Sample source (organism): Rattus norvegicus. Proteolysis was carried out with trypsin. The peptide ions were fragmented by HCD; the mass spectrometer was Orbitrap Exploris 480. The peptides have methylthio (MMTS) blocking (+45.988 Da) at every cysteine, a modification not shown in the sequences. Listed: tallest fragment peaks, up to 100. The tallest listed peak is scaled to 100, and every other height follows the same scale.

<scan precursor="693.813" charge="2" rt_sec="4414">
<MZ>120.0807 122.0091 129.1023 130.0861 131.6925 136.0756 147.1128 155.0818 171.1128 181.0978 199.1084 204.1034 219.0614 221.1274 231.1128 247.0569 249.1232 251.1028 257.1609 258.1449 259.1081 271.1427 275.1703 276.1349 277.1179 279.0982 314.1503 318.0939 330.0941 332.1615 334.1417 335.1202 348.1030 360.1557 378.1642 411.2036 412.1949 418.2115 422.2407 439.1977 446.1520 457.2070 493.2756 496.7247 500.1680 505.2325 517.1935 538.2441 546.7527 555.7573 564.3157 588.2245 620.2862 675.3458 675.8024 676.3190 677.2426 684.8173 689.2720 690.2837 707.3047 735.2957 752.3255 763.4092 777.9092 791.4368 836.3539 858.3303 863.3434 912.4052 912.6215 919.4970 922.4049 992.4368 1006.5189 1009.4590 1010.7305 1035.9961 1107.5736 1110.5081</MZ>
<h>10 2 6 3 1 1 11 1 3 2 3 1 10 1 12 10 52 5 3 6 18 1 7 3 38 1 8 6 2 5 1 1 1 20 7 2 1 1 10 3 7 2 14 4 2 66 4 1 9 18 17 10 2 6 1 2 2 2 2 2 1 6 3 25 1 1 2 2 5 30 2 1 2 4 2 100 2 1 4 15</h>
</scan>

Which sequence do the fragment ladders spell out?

Precursor m/z = 693.813, charge = 2+, neutral mass = 1385.611 Da.

y series, read from the C-terminus, starting from water plus a proton (19.018):
y1 147.1128: +128.0950 = K
y2 275.1703: +128.0575 = Q
y3 422.2407: +147.0704 = F
y4 493.2756: +71.0349 = A
y5 564.3157: +71.0401 = A
y7 763.4092: +199.0935 = possibly A + Q (order not shown)
y8 912.4052: +148.9960 = C(+45.99)
y9 1009.4590: +97.0538 = P
y10 1110.5081: +101.0491 = T
Subtracting the last y ion from MH+: 276.11 = possibly E + F (order not shown)

Take a proton (1.007) as the start and read the b series from the N-terminus:
b2 277.1179: +276.1106 = possibly E + F (order not shown)
b3 378.1642: +101.0463 = T

These singly charged ions give only part of the sequence: (276.1106 Da)TPC(199.0935 Da)AAFQK.

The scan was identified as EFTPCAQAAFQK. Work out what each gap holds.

Gap 276.1106 -> EF (276.111)
Gap 199.0935 -> AQ (199.096)
The whole peptide comes to 1385.611 Da, against 1385.611 measured.

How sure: 99%
What each peak is:
y1	147.1128
y2	275.1703
y3	422.2407
y4	493.2756
y5	564.3157
y7	763.4092
y8	912.4052
y9	1009.4590
y9 2+	505.2325
y10	1110.5081
y10 2+	555.7573
b2	277.1179
b3	378.1642
y1-H2O	129.1023
y1-NH3	130.0861
y2-H2O	257.1609
y2-NH3	258.1449
y6-NH3	675.3458
y9-NH3	992.4368
y9-NH3 2+	496.7247
y10-H2O 2+	546.7527
y11-H2O 2+	620.2862
b2-H2O	259.1081
b3-H2O	360.1557
b4-H2O	457.2070
b6-H2O	677.2426
a2	249.1232
internal TP-CO	171.1128
internal TP-H2O	181.0978
internal TP	199.1084
internal PC-CO	219.0614
internal PC	247.0569
internal FQ	276.1349
internal PCA	318.0939
internal TPC-H2O	330.0941
internal TPC	348.1030
internal QAAF	418.2115
internal PCAQ	446.1520
internal PCAQAA	588.2245
immonium F	120.0807